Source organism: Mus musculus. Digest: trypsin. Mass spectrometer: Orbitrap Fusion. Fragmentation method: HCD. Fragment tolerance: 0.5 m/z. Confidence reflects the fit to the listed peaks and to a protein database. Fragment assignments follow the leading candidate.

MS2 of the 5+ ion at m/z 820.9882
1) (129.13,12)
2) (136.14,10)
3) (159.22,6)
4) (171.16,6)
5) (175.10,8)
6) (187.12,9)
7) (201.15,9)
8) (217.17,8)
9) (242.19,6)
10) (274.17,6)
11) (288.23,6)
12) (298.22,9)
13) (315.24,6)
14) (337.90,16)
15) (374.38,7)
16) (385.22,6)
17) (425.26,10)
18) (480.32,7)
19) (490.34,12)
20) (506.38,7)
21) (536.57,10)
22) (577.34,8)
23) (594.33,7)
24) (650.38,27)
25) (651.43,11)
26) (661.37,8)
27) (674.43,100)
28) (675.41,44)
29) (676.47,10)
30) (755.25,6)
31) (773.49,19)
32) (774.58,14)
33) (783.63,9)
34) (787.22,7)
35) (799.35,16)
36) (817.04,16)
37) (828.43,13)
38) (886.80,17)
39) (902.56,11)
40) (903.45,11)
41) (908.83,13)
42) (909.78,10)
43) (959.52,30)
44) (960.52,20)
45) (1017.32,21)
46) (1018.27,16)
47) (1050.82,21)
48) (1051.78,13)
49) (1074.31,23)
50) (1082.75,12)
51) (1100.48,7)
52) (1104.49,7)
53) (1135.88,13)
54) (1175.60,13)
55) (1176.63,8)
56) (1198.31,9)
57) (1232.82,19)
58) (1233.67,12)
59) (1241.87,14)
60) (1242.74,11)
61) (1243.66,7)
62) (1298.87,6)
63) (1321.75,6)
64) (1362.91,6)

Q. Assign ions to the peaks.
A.
y1 175.10
y4 490.34
y5 577.34
y6 674.43
y6 2+ 337.90
y7 773.49
y8 902.56
y9 959.52
y11 1175.60
b2 201.15
b4 425.26
b6 650.38
b7 2+ 374.38
b10 2+ 536.57
b12 1243.66
b23 2+ 1198.31
b23 3+ 799.35
b24 2+ 1241.87
b24 3+ 828.43
b26 2+ 1362.91
b26 3+ 908.83
b24-H2O 2+ 1232.82
b6 M+1 651.43
y6 M+1 675.41
y9 M+1 960.52
y11 M+1 1176.63

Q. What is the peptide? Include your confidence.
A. LSHSPQPPNLGDPVEHLSETSGDSLEAMSEGEVPSPFAR, 99%

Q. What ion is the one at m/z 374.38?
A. The peak at m/z 374.38 belongs to b7 2+, i.e. the first 7 residues (LSHSPQP), charge 2+.

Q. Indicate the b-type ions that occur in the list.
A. b2, b4, b6, b7, b10, b12, b23, b24 and b26.

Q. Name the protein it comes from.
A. Sickle tail protein (Skt, A2AQ25), residues 124 to 162; number of other genes with the same peptide: 1.